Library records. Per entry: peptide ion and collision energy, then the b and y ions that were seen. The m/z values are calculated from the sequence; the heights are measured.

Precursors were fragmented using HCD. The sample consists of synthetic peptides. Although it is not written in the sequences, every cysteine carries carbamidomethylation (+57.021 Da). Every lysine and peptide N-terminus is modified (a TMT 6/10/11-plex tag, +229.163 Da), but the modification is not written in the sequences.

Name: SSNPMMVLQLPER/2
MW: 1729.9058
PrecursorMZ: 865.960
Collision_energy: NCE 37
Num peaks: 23
175.1190 74 y1
304.1616 3 y2
317.2022 48 b1
401.2143 50 y3
404.2343 46 b2
514.2984 21 y4
518.2772 100 b3
607.3252 2 y10++
615.3300 11 b4
642.3569 14 y5
746.3704 54 b5
755.4410 23 y6
854.5094 19 y7
877.4109 68 b6
976.4794 54 b7
985.5499 22 y8
1089.5634 31 b8
1116.5905 10 y9
1213.6432 74 y10
1217.6219 24 b9
1327.6860 15 y11
1330.7061 9 b10
1414.7181 22 y12

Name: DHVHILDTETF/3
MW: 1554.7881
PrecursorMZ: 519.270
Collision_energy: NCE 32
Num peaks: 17
166.0863 84 y1
267.1339 26 y2
291.1659 3 b3++
345.1971 12 b1
359.6953 100 b4++
416.2374 62 b5++
472.7794 32 b6++
482.2561 22 b2
530.2928 92 b7++
580.8167 26 b8++
581.3245 61 b3
645.3380 40 b9++
695.8618 10 b10++
718.3834 34 b4
831.4675 16 b5
944.5515 4 b6
1059.5785 4 b7

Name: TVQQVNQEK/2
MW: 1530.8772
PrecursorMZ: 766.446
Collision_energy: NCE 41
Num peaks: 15
331.2179 93 b1
376.2757 100 y1
430.2863 65 b2
505.3183 34 y2
558.3448 80 b3
633.3769 20 y3
686.4034 83 b4
747.4199 82 y4
785.4719 41 b5
846.4882 52 y5
899.5148 15 b6
974.5468 21 y6
1102.6053 18 y7
1156.6160 17 b8
1201.6738 11 y8

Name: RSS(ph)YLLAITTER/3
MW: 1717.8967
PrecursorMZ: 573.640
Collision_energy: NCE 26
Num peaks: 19
175.1190 55 y1
193.6393 5 b1++
237.1553 7 b2++
304.1616 4 y2
310.1741 4 y5++
320.6545 34 b3++
402.1862 12 b4++
405.2092 10 y3
458.7282 100 b5++
506.2569 52 y4
515.2702 74 b6++
550.7888 52 b7++
607.3308 11 b8++
619.3409 47 y5
690.3781 98 y6
772.8998 4 b11++
803.4622 61 y7
916.5462 14 y8
1079.6095 13 y9